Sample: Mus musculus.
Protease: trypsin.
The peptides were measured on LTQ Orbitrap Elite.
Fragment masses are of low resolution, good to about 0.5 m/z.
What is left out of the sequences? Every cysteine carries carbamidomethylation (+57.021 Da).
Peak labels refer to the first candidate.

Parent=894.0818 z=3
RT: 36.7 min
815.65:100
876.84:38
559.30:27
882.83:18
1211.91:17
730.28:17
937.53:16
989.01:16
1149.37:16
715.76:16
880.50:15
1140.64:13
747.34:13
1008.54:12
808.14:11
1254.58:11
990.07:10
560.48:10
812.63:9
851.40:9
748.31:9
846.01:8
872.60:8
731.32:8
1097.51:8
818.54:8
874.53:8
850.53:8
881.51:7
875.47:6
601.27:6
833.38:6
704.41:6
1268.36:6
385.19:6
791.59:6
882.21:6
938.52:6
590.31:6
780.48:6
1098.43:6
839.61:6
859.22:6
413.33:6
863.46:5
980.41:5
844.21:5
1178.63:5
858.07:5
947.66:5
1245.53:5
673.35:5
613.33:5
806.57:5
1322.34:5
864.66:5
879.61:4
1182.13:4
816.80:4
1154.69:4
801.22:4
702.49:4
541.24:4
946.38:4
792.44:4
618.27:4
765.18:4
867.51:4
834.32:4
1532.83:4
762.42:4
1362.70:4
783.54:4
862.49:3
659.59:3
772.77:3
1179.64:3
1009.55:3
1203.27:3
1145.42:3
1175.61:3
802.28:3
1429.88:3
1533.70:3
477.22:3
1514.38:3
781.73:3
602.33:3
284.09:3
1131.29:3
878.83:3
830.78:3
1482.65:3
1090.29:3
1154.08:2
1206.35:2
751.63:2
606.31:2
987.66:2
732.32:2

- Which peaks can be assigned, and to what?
  815.65 is b6+ | 989.01 is b15++ | 808.14 is b19+++ or y13-NH3++ | 1097.51 is b17++ | 704.41 is y6+ | 385.19 is b3+ | 1178.63 is b9+ | 816.80 is b6+ 13C | 1154.08 is b18++

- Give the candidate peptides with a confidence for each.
  LRDHHRHPECYVCTDCGINLK
Conf.: very strong